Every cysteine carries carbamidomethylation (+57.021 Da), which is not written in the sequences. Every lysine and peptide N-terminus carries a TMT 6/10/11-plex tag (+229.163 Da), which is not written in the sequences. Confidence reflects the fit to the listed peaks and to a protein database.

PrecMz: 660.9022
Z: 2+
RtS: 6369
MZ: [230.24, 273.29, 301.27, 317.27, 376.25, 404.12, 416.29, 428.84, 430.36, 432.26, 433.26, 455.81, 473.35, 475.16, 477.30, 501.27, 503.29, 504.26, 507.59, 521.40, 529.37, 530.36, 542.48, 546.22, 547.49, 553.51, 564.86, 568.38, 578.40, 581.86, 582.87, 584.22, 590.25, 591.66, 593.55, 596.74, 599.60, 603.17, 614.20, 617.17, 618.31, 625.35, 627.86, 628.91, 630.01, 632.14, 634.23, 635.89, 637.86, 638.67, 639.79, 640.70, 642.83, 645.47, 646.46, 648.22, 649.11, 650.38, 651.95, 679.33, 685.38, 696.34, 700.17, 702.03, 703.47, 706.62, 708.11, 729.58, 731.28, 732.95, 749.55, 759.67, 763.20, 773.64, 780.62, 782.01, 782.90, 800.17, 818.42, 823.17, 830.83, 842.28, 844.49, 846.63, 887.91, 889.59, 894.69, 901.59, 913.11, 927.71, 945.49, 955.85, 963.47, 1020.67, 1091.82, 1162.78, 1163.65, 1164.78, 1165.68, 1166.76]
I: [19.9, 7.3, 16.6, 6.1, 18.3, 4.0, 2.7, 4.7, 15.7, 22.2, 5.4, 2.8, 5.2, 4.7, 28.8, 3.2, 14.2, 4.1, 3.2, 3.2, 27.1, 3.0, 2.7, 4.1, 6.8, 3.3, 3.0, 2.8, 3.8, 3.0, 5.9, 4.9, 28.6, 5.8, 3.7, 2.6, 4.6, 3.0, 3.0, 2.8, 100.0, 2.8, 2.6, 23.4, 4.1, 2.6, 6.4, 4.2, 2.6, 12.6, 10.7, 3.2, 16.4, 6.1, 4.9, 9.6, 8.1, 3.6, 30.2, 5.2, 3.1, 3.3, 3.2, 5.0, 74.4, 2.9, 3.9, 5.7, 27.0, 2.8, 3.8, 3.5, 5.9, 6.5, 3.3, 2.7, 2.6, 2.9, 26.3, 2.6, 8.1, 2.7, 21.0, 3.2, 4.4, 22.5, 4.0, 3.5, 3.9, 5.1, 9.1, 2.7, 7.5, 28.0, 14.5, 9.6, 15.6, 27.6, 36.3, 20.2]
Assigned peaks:
* 376.25 = y1 +K
* 477.30 = y2 +T
* 703.47 = y4 +LL
* 818.42 = y5 +D
* 889.59 = y6 +A
* 1020.67 = y7 +M
* 301.27 = b1 +A
* 432.26 = b2 +M
* 503.29 = b3 +A
* 618.31 = b4 +D
* 731.28 = b5 +L
* 844.49 = b6 +L
* 945.49 = b7 +T
* 273.29 = a1
* 651.95 = precursor-H2O++
* 433.26 = b2 isotope
* 504.26 = b3 isotope
Best hit: AMADLLTK, 99%
Formula: C53[13C]8H107N11[15N]2O16S; Calculated monoisotopic mass: 1319.7889 Da; Share of listed intensity explained: 45%; Cleavages seen: 7 of 7; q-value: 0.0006; Protein's organism: Paratrimastix pyriformis; Observed mass: 1319.790 Da; Order not shown by the fragments: none

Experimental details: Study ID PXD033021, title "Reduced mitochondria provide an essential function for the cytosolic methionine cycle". The sample was sourced from Paratrimastix pyriformis. Recorded for this sample: material: cells; tmt channels: differential centrifugation subcellular fractions (LOPIT). The digesting enzyme was trypsin. Instrument and fragmentation method: Orbitrap Fusion, CID. Fragment masses are of low resolution, good to about 0.5 m/z.